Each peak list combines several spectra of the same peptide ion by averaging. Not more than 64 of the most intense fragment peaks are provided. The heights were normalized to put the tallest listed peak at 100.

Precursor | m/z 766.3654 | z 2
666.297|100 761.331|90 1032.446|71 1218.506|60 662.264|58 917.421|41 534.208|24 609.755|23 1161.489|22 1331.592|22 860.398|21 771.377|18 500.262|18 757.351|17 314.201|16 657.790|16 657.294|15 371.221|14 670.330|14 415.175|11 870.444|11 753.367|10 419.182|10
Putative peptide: SILGEN[Deamidated]GVVQDEDR - 99%
Modifications: deamidation on N6; Elemental formula: C62H102N18O27; Backbone bonds with an ion: 10 of 13
Interpreted peaks:
666.297|100(y12++) 761.331|90(y6) 1032.446|71(y9) 1218.506|60(y11) 662.264|58(y5) 917.421|41(y8) 534.208|24(y4) 609.755|23(y11++) 1161.489|22(y10) 1331.592|22(y12) 860.398|21(y7) 771.377|18(b8) 500.262|18(b5) 757.351|17(precursor-H2O++) 314.201|16(b3) 657.790|16(y12-NH3++) 657.294|15(y12-H2O++) 371.221|14(b4) 670.330|14(none) 415.175|11(internal LGEN[Deamidated]) 870.444|11(b9) 753.367|10(b8-H2O) 419.182|10(y3)

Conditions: The sample originates from Zea mays. Fragmentation used: CID.